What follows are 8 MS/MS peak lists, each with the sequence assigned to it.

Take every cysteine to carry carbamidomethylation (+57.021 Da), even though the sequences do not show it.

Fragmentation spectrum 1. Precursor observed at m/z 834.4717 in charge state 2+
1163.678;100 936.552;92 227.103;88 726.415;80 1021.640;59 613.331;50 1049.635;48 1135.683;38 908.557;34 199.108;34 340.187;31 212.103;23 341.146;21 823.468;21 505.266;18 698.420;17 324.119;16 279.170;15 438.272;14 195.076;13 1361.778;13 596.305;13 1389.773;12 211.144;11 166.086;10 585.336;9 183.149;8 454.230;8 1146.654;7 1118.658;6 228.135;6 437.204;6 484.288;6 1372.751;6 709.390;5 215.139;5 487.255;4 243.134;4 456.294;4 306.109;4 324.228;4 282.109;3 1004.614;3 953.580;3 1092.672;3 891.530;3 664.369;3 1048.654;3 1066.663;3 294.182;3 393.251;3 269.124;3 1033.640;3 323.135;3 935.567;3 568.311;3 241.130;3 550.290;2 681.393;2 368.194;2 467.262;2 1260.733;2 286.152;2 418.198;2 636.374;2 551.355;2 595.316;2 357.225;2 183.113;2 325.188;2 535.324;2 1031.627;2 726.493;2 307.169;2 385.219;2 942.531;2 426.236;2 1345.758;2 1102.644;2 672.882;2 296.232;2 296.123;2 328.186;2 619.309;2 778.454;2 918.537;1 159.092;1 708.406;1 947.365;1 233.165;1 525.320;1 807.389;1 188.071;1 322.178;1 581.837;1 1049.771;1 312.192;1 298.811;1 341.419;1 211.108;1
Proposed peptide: REVVELPLINPELF - almost certain
Formula: C78H126N18O22 | Monoisotopic mass: 1666.9294 Da
Fragment ions:
m/z 166.086: y1
m/z 279.170: y2
m/z 505.266: y4
m/z 619.309: y5
m/z 942.531: y8
m/z 286.152: b2
m/z 385.219: b3
m/z 484.288: b4
m/z 613.331: b5
m/z 726.415: b6
m/z 823.468: b7
m/z 936.552: b8
m/z 1049.635: b9
m/z 525.320: b9^2
m/z 1163.678: b10
m/z 1260.733: b11
m/z 1389.773: b12
m/z 487.255: y4-18
m/z 269.124: b2-17
m/z 368.194: b3-17
m/z 467.262: b4-17
m/z 595.316: b5-18
m/z 596.305: b5-17
m/z 708.406: b6-18
m/z 709.390: b6-17
m/z 918.537: b8-18
m/z 1031.627: b9-18
m/z 1146.654: b10-17
m/z 1372.751: b12-17
m/z 357.225: a3
m/z 456.294: a4
m/z 585.336: a5
m/z 698.420: a6
m/z 908.557: a8
m/z 1021.640: a9
m/z 1135.683: a10
m/z 1361.778: a12
m/z 183.149: int LP-28
m/z 199.108: int PE-28
m/z 211.144: int LP
m/z 212.103: int NP
m/z 215.139: int EL-28
m/z 227.103: int PE
m/z 228.135: int IN
m/z 243.134: int EL
m/z 322.178: int ELP-18
m/z 323.135: int NPE-18
m/z 324.228: int LPL
m/z 325.188: int INP
m/z 328.186: int EVV
m/z 340.187: int ELP
m/z 341.146: int NPE
m/z 438.272: int PLIN
m/z 454.230: int INPE
m/z 535.324: int PLINP
m/z 664.369: int PLINPE

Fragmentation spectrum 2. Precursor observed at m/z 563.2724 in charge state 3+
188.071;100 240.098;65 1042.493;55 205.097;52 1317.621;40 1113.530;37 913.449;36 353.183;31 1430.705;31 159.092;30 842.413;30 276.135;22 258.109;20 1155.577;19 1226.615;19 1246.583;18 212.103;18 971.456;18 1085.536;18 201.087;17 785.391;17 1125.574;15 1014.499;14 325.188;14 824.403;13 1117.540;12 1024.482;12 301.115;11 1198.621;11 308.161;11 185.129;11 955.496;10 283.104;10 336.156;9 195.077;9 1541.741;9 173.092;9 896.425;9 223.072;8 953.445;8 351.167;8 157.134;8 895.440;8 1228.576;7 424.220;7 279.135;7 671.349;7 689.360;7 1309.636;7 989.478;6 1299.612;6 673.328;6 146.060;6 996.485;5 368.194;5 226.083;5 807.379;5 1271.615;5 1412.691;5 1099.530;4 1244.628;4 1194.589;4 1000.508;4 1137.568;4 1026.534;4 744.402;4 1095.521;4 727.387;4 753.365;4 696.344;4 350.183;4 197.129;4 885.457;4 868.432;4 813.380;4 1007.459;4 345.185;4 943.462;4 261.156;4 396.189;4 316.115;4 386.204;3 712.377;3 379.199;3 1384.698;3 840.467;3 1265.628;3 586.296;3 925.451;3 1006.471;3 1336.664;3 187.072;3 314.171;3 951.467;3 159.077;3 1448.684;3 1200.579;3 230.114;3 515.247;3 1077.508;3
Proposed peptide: EQLAEQNRKDAEAW - almost certain
Formula: C71H110N22O26 | Monoisotopic mass: 1686.7962 Da
Fragment ions:
m/z 205.097: y1
m/z 276.135: y2
m/z 989.478: y8
m/z 1117.540: y9
m/z 1246.583: y10
m/z 1317.621: y11
m/z 1430.705: y12
m/z 258.109: b2
m/z 813.380: b7
m/z 1412.691: b12
m/z 351.167: y6-18^2
m/z 1099.530: y9-18
m/z 1228.576: y10-18
m/z 1299.612: y11-18
m/z 1541.741: y13-17
m/z 240.098: b2-18
m/z 353.183: b3-18
m/z 424.220: b4-18
m/z 951.467: b8-18
m/z 1194.589: b10-18
m/z 1265.628: b11-18
m/z 230.114: a2
m/z 314.171: int LAE
m/z 316.115: int DAE
m/z 159.092: imm(W)

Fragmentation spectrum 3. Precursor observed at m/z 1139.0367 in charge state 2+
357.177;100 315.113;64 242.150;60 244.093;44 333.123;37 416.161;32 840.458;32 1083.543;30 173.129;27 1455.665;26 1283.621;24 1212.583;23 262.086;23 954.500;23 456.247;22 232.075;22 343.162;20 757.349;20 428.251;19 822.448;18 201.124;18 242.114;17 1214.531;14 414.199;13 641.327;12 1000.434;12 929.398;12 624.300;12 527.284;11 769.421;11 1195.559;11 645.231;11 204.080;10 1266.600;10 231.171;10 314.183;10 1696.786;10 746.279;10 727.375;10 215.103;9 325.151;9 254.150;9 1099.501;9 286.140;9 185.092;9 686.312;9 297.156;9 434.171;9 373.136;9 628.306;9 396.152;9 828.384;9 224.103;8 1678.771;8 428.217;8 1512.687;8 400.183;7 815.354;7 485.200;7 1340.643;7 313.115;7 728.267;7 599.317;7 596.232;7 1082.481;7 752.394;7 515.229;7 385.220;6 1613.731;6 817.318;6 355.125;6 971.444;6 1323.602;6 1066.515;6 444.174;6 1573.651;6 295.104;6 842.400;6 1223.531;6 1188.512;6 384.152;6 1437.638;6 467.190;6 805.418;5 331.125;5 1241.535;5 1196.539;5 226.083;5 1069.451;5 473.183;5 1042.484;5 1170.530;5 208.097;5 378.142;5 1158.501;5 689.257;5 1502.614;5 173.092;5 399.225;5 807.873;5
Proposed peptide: IQDVANKANEEAGDGTTCATVL - almost certain
Formula: C92H153N27O38S | Monoisotopic mass: 2276.0591 Da
Fragment ions:
m/z 231.171: y2
m/z 242.150: b2
m/z 357.177: b3
m/z 456.247: b4
m/z 527.284: b5
m/z 641.327: b6
m/z 769.421: b7
m/z 840.458: b8
m/z 954.500: b9
m/z 1083.543: b10
m/z 1212.583: b11
m/z 1283.621: b12
m/z 1340.643: b13
m/z 1455.665: b14
m/z 1512.687: b15
m/z 1613.731: b16
m/z 624.300: b6-17
m/z 752.394: b7-17
m/z 822.448: b8-18
m/z 1066.515: b10-17
m/z 1195.559: b11-17
m/z 1266.600: b12-17
m/z 1696.786: b17-18
m/z 929.398: b18-17^2
m/z 428.251: a4
m/z 244.093: int AGD
m/z 286.140: int DVA
m/z 314.183: int ANK
m/z 315.113: int TCA-18
m/z 331.125: int GDGT
m/z 333.123: int TCA
m/z 343.162: int QDV
m/z 355.125: int NEE-18
m/z 373.136: int NEE
m/z 385.220: int ANKA
m/z 400.183: int DVAN
m/z 414.199: int QDVA
m/z 434.171: int TTCA
m/z 444.174: int ANEE

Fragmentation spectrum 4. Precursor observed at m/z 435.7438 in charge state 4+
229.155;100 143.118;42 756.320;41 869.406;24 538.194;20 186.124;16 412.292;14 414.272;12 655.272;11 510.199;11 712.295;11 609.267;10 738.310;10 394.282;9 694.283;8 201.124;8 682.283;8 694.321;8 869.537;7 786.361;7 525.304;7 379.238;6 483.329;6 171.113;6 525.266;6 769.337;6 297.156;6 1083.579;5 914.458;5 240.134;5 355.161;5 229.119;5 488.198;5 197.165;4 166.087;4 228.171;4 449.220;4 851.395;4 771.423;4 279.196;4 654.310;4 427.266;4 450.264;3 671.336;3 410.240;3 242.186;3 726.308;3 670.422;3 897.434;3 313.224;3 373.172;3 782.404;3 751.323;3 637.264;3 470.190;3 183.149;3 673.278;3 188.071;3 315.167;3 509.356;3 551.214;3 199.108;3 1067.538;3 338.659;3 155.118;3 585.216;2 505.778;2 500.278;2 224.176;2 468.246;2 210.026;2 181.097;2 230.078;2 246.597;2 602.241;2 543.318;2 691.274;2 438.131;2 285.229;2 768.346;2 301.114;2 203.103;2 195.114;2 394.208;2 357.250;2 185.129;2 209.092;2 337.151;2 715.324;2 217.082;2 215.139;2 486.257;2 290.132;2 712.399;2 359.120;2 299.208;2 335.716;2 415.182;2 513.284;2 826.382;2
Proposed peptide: GIKLANDEKDLEGKPL - almost certain
Formula: C76H130N20O26 | Monoisotopic mass: 1738.9465 Da
Fragment ions:
m/z 229.155: y2
m/z 357.250: y3
m/z 414.272: y4
m/z 543.318: y5
m/z 771.423: y7
m/z 450.264: y8^2
m/z 171.113: b2
m/z 299.208: b3
m/z 412.292: b4
m/z 483.329: b5
m/z 712.399: b7
m/z 525.304: y5-18
m/z 505.778: y9-18^2
m/z 394.282: b4-18
m/z 1067.538: b10-17
m/z 143.118: a2
m/z 297.156: int EGK-18
m/z 301.114: int AND
m/z 313.224: int KLA
m/z 315.167: int EGK
m/z 355.161: int DEK-18
m/z 359.120: int NDE
m/z 373.172: int DEK
m/z 415.182: int DLEG
m/z 427.266: int KLAN
m/z 486.257: int EKDL
m/z 488.198: int DEKD

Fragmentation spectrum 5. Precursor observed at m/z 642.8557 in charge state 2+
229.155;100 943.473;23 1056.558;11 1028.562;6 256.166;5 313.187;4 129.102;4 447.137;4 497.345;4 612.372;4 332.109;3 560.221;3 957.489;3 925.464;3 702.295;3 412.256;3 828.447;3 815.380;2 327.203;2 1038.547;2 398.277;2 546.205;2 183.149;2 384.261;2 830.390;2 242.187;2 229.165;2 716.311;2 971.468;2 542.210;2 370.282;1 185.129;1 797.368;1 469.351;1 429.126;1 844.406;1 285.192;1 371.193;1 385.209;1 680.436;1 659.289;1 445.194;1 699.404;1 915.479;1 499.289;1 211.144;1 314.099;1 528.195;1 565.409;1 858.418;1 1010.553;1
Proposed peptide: IKGVVDSEDLPL - almost certain
Formula: C57H97N13O20 | Monoisotopic mass: 1283.6973 Da
Fragment ions:
m/z 229.155: y2
m/z 242.187: b2
m/z 398.277: b4
m/z 497.345: b5
m/z 612.372: b6
m/z 699.404: b7
m/z 828.447: b8
m/z 943.473: b9
m/z 1056.558: b10
m/z 211.144: y2-18
m/z 925.464: b9-18
m/z 1038.547: b10-18
m/z 370.282: a4
m/z 469.351: a5
m/z 915.479: a9
m/z 1028.562: a10
m/z 256.166: int GVV
m/z 285.192: int KGV
m/z 314.099: int DSE-18
m/z 332.109: int DSE
m/z 371.193: int GVVD
m/z 384.261: int KGVV
m/z 445.194: int SEDL
m/z 447.137: int DSED

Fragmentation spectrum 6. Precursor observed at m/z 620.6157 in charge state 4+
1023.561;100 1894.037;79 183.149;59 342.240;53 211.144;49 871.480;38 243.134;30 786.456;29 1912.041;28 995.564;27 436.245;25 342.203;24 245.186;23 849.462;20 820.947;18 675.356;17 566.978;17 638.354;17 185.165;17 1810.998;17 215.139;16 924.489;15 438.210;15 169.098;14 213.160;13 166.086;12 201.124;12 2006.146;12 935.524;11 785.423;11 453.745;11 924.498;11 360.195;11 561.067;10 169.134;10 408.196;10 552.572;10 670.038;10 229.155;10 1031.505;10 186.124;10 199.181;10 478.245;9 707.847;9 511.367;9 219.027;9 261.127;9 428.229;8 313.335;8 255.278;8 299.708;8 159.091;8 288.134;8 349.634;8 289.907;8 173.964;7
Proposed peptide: KGHDASKTVVPVVGGHAGITIIPLL - highly likely
Formula: C113H191N31O31 | Monoisotopic mass: 2478.4322 Da
Fragment ions:
m/z 245.186: y2
m/z 342.240: y3
m/z 186.124: b2
m/z 438.210: b4
m/z 924.489: b9
m/z 1023.561: b10
m/z 785.423: b16^2
m/z 820.947: b17^2
m/z 849.462: b18^2
m/z 1810.998: b19
m/z 1912.041: b20
m/z 169.098: b2-17
m/z 453.745: b9-18^2
m/z 1894.037: b20-18
m/z 995.564: a10

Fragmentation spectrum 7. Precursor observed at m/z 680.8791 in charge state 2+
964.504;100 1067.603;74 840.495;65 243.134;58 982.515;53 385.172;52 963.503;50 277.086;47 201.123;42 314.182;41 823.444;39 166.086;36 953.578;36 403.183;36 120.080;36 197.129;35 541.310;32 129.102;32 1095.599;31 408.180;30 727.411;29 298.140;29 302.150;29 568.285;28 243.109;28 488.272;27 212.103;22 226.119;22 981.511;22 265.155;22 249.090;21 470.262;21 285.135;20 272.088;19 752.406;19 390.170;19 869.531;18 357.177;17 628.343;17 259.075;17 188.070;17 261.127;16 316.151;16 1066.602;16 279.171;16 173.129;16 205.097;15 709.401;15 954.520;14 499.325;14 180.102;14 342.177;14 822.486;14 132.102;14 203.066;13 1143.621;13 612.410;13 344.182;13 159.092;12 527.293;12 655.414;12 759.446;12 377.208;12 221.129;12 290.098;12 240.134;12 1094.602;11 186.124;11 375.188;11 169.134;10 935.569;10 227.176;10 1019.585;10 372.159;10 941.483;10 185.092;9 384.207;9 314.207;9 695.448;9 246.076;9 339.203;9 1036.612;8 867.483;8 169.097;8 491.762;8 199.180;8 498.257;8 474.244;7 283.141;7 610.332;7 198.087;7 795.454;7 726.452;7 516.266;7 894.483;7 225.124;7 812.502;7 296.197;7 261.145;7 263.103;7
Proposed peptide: GGAGVGKTVLIM(+15.99)EL - almost certain
Formula: C59H105N15O19S | Monoisotopic mass: 1359.7432 Da
Fragment ions:
m/z 132.102: y1
m/z 261.145: y2
m/z 408.180: y3
m/z 1019.585: y9
m/z 243.109: b4
m/z 342.177: b5
m/z 527.293: b7
m/z 628.343: b8
m/z 727.411: b9
m/z 840.495: b10
m/z 953.578: b11
m/z 243.134: y2-18
m/z 344.182: y3-64
m/z 390.170: y3-18
m/z 610.332: b8-18
m/z 709.401: b9-18
m/z 822.486: b10-18
m/z 935.569: b11-18
m/z 1036.612: b12-64
m/z 314.182: a5
m/z 812.502: a10

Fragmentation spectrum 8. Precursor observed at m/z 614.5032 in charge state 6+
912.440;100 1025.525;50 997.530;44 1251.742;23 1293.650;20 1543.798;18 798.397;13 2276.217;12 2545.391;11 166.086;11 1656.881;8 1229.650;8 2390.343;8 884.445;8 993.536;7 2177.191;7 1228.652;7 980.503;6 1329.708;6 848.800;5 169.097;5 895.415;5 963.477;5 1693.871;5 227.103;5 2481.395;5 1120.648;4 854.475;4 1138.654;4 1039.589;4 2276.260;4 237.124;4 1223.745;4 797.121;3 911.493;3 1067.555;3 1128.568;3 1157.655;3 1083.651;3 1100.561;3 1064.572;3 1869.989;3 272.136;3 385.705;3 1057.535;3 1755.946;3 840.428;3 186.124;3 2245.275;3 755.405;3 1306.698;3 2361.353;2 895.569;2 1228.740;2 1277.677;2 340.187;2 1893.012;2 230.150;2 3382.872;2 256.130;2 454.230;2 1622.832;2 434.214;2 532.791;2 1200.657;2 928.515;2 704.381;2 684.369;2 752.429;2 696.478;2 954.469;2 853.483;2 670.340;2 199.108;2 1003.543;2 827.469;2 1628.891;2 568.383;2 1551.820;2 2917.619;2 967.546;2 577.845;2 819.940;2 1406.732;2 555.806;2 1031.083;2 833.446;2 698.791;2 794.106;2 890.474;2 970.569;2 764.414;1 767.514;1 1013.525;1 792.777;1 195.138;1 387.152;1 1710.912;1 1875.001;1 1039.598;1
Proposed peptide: RDGRGAGQNIIPASTGAAKAVGKVIPELNGKLTGM(+15.99)AF - almost certain
Formula: C159H269N49O49S | Monoisotopic mass: 3680.9784 Da
Fragment ions:
m/z 166.086: y1
m/z 237.124: y2
m/z 840.428: y8
m/z 954.469: y9
m/z 1067.555: y10
m/z 1293.650: y12
m/z 1406.732: y13
m/z 792.777: y24^3
m/z 848.800: y26^3
m/z 272.136: b2
m/z 670.340: b7
m/z 798.397: b8
m/z 912.440: b9
m/z 1025.525: b10
m/z 1306.698: b13
m/z 1622.832: b17
m/z 1693.871: b18
m/z 911.493: b19^2
m/z 1893.012: b20
m/z 2177.191: b23
m/z 2276.260: b24
m/z 797.121: b25^3
m/z 890.474: y9-64
m/z 1229.650: y12-64
m/z 895.415: b9-17
m/z 1875.001: b20-18
m/z 884.445: a9
m/z 997.530: a10
m/z 169.097: int PA
m/z 186.124: int GK
m/z 199.108: int PE-28
m/z 227.103: int PE
m/z 256.130: int PAS
m/z 340.187: int IPE
m/z 454.230: int PELN

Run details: The sample under study is from Caenorhabditis elegans. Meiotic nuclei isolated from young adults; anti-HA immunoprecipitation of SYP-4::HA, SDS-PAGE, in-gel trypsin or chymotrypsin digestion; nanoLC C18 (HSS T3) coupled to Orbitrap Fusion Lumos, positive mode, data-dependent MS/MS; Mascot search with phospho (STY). Peptides were produced with chymotrypsin as the protease.